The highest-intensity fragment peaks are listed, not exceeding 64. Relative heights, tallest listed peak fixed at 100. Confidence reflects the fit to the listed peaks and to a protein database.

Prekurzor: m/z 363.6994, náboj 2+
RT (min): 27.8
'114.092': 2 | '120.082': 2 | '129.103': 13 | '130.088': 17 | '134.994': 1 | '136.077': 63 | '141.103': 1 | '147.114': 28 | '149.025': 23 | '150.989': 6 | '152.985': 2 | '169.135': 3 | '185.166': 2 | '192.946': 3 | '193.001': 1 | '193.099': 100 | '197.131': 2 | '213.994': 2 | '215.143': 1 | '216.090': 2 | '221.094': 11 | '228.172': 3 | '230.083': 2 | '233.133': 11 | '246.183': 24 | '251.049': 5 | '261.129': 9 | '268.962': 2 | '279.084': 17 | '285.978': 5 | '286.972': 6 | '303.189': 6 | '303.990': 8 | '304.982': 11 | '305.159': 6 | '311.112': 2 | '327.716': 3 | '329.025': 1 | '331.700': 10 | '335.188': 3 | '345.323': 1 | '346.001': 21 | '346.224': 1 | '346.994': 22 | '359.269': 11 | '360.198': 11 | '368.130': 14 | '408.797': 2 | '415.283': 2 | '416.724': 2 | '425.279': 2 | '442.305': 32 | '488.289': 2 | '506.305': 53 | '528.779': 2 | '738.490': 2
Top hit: GYM[+15.9949]IVK
Match probability: 0.99
PTMs: oxidation on M3; Formula: C33H55N7O9S; Theoretical neutral mass: 725.3782 Da; Precursor error: +8.3 ppm; Matched intensity: 70%; Neutral mass: 725.384 Da
Marked peaks: y1 +K 147.114; y2 +V 246.183; y3 +I 359.269; y4 +M[+15.9949] 506.305; y5++ +Y 335.188; b2 +GY 221.094; b3 +M[+15.9949] 368.130; y1-H2O 129.103; y1-NH3 130.088; y2-H2O 228.172; y4-CH4SO 442.305; y5-CH4SO++ 303.189; a2 193.099; precursor-CH4SO++ 331.700; int(M[+15.9949]I-CO) 233.133; int(M[+15.9949]I) 261.129; int(M[+15.9949]IV) 360.198; imm(Y) 136.077

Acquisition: The sample was taken from Homo sapiens. Enzyme used for proteolysis: trypsin. The peptide ions were fragmented by HCD.